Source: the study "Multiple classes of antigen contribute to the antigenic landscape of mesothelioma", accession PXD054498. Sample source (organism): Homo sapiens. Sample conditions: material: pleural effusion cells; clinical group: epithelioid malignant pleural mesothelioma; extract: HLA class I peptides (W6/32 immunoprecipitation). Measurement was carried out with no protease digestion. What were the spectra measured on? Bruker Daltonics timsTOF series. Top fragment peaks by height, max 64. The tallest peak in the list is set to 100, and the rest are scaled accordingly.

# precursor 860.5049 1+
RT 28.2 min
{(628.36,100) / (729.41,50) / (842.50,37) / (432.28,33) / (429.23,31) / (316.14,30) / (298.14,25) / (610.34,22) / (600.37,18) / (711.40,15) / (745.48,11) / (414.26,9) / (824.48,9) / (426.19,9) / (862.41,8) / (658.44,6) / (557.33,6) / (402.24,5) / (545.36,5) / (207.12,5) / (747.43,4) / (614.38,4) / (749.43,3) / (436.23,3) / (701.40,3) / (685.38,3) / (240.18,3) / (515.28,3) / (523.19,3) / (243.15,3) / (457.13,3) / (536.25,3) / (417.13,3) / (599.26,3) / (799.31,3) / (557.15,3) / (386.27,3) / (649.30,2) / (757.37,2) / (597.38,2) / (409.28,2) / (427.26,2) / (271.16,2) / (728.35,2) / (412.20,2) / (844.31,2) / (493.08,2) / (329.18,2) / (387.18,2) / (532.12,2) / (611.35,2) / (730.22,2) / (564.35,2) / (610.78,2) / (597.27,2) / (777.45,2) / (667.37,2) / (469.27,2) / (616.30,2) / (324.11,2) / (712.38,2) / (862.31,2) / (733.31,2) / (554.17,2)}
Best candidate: DSLIKATI 0.99
Modified residues: none; Error: -4.5 ppm; Intensity explained: 63%; Cleavages seen: 7 of 7; Measured neutral mass: 859.498 Da
What each peak is: 316.14 b3 | 429.23 b4 | 432.28 y4 | 545.36 y5 | 557.33 b5 | 600.37 a6 | 628.36 b6 | 658.44 y6 | 711.40 b7-H2O | 712.38 b7-NH3 | 729.41 b7 | 745.48 y7 | 842.50 parent-H2O